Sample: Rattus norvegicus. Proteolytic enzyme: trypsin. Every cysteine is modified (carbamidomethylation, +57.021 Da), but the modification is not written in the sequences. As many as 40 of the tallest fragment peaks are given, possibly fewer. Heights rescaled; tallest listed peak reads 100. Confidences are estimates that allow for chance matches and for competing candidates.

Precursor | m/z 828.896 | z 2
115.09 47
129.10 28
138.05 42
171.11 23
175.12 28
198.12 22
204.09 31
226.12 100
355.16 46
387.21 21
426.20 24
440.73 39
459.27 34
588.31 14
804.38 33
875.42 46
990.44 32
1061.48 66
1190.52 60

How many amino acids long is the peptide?
Its length is 16 residues.

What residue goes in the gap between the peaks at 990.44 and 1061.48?
Measured gap 71.04 versus residue mass 71.04: a match to alanine (A).

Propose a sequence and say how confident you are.
LGAPQEADASEEGVQR [99%]

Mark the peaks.
175.12: y1, 459.27: y4, 588.31: y5, 804.38: y7, 875.42: y8, 990.44: y9, 1061.48: y10, 1190.52: y11, 171.11: b2, 198.12: internal PQ-CO, 226.12: internal PQ, 355.16: internal PQE, 426.20: internal APQE

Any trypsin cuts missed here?
No missed cleavages.

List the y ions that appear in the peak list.
y1, y4, y5, y7, y8, y9, y10 and y11.